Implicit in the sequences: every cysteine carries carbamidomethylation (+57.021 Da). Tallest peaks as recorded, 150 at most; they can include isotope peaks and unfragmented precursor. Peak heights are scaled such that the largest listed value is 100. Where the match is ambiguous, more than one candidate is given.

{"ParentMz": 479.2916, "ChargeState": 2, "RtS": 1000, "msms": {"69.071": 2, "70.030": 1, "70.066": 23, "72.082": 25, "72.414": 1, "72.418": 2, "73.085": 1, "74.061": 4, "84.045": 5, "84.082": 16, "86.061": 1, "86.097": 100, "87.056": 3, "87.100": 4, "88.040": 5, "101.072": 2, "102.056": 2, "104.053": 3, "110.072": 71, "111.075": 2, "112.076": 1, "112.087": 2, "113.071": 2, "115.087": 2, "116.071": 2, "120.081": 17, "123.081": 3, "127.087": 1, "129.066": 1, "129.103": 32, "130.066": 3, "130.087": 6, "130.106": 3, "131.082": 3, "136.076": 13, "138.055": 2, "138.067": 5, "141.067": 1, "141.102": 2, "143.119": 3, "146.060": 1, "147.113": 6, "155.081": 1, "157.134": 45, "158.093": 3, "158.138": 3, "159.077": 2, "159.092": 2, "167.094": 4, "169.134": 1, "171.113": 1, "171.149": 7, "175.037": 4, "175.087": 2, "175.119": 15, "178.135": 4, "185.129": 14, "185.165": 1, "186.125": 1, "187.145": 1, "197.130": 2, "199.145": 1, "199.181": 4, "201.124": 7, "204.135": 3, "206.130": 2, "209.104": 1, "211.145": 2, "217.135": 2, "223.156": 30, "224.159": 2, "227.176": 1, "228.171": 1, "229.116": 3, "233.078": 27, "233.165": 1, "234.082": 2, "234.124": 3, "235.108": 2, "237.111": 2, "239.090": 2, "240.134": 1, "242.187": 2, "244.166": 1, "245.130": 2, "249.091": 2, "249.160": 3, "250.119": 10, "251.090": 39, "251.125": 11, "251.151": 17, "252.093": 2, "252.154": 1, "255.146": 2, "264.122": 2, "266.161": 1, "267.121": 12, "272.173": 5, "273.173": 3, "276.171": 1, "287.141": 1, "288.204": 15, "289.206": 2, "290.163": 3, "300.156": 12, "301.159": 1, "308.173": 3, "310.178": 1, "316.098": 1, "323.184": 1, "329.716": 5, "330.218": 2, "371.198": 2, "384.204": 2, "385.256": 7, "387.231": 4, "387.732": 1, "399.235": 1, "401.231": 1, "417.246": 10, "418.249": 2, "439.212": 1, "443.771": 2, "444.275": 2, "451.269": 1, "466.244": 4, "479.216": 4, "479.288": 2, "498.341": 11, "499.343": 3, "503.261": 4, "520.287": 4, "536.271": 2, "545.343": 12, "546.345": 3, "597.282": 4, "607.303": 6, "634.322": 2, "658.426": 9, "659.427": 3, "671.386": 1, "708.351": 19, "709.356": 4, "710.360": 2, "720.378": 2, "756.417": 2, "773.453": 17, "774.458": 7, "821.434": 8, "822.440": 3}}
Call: ALDLKELR
P(correct): 0.99
Molecular formula: C42H76N12O13 | Calculated mass: 956.5655 Da | Precursor error: +3.3 ppm | Explained intensity: 35% | Backbone bonds with an ion: 7 of 7 | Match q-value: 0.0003 | Source protein: Large ribosomal subunit protein uL29 (rpmC, A0A0K2GAK8) | Organism: Nitrospira moscoviensis | Neutral mass: 956.569 Da | Order not shown by the fragments: none
Marked peaks: 86.097 -> immonium L/I; 157.134 -> a2; 773.453 -> y6; 84.082 -> immonium K-NH3; 175.119 -> y1; 288.204 -> y2; 185.129 -> b2; 300.156 -> b3; 545.343 -> y4; 417.246 -> y3; 658.426 -> y5; 774.458 -> y6 isotope; 329.716 -> y5^2+; 88.040 -> immonium D; 84.045 -> immonium E-H2O; 387.231 -> y6^2+; 87.100 -> immonium L/I isotope; 659.427 -> y5 isotope; 546.345 -> y4 isotope; 158.138 -> a2 isotope; 158.093 -> y1-NH3; 112.087 -> immonium R-NH3; 443.771 -> y7^2+; 102.056 -> immonium E; 479.288 -> parent^2+; 330.218 -> y5^2+ isotope; 444.275 -> y7^2+ isotope; 418.249 -> y3 isotope; 289.206 -> y2 isotope; 387.732 -> y6^2+ isotope; 301.159 -> b3 isotope; 399.235 -> y3-H2O
Likely also present: HLGMPFRT (2+, m/z 479.75): 251.151 -> b2; 308.173 -> b3; 439.212 -> b4; 520.287 -> y4; 708.351 -> y6; 821.434 -> y7

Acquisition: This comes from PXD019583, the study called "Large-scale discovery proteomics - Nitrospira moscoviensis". The biological source of the sample is Nitrospira moscoviensis. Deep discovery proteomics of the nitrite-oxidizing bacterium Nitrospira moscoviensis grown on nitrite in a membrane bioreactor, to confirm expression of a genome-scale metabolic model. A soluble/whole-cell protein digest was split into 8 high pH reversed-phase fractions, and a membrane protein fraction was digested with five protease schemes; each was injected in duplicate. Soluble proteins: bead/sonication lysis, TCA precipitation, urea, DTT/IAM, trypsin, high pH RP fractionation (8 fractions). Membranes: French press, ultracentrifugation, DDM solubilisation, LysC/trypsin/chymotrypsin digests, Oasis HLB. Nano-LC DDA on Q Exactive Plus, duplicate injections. Sample conditions: strain: M-1; genome: NZ_CP011801.1; material: cells; medium: NOB mineral salts medium with nitrite; setting: membrane bioreactor, steady state; extract: membrane protein fraction (DDM solubilised). Peptides were produced with trypsin as the protease.